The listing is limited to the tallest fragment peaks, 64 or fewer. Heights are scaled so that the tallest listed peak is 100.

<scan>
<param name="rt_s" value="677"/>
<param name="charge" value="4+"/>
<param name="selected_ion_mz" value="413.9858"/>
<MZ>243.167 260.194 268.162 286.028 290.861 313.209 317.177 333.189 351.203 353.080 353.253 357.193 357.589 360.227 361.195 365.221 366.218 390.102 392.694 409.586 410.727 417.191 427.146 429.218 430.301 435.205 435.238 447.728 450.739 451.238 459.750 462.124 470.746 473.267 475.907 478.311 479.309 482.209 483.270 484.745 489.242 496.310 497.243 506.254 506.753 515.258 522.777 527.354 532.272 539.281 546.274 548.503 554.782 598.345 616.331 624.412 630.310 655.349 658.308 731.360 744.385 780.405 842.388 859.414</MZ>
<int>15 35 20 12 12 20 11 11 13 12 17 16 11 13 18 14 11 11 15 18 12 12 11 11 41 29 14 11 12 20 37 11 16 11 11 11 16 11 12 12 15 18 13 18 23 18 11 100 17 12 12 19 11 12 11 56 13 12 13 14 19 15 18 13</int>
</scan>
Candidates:
- VADKKEETQPPVALK: strong, 90%
PTMs: none
Elemental formula: C73H125N19O24
Monoisotopic mass: 1651.9145 Da
Error: -0.2 ppm
Intensity explained: 31%
Cleavages seen: 5 of 14
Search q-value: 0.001
Protein: SERPINE1 mRNA-binding protein 1 (Serbp1, Q9CY58)
Order not fixed by the main ion series: V1-T8, V12-A13, L14-K15
What each peak is:
y2-NH3	243.167
y2	260.194
y4	430.301
b8++	451.238
y9-NH3++	483.270
b9-H2O++	506.254
b9-NH3++	506.753
b9++	515.258
y5	527.354
b10-H2O++	554.782
y6	624.412

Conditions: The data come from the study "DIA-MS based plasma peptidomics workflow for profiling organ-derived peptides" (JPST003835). Derived from Mus musculus. Experimental condition: material: kidney; extract: endogenous peptide extract. Digestion protocol: none (no protease). Acquisition was done on timsTOF HT.